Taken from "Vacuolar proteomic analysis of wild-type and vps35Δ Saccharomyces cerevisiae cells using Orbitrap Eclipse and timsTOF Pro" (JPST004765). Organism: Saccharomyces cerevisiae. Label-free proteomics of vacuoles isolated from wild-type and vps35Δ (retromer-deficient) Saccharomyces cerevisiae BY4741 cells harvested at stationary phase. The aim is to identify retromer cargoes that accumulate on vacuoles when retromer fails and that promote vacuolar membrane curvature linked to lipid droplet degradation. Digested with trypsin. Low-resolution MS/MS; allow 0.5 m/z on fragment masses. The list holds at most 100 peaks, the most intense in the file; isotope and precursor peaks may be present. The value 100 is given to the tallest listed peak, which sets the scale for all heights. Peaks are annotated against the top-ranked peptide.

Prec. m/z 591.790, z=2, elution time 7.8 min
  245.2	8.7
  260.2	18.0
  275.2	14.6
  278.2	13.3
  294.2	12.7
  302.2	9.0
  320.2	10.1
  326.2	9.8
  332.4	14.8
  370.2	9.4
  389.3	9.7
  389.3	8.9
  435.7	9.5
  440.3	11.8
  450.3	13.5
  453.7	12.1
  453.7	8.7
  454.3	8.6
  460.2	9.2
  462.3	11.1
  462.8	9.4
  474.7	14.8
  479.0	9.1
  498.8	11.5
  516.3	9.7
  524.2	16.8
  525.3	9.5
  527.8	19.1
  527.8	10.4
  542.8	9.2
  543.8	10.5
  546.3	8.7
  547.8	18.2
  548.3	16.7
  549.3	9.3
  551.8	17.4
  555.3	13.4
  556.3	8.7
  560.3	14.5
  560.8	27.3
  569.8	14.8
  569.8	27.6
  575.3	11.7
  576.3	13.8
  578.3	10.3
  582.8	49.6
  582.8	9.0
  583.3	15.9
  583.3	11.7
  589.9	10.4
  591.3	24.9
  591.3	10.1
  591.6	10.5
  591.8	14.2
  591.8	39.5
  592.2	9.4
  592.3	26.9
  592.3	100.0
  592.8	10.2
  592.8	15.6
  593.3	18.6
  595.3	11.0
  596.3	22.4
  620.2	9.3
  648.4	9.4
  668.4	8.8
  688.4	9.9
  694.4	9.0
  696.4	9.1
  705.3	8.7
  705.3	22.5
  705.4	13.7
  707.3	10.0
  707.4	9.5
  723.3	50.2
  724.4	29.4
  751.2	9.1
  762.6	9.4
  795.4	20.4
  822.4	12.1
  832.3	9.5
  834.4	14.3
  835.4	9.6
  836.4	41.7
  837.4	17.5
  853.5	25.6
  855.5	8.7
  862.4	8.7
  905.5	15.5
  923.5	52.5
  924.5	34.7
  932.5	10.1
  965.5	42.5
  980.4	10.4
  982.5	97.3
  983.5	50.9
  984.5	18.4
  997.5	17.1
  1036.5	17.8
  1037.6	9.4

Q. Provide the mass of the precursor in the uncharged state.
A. The value is 1181.565 Da, the product of (m/z − 1.00728) and 2.

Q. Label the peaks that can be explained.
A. [(260.2, "y2"), (596.3, "y5"), (853.5, "y7"), (982.5, "y8"), (795.4, "b7"), (923.5, "b8"), (1036.5, "b9"), (370.2, "y3-H2O"), (836.4, "y7-NH3"), (965.5, "y8-NH3"), (905.5, "b8-H2O"), (302.2, "a3"), (707.4, "b6-NH3 or y6-NH3"), (582.8, "prec-H2O++"), (837.4, "y7-NH3 isotope"), (924.5, "b8 isotope"), (983.5, "y8 isotope"), (1037.6, "b9 isotope")]

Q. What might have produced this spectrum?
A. TVEEQHAQLQ
Certainty: firm

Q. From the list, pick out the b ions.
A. b7, b8 and b9.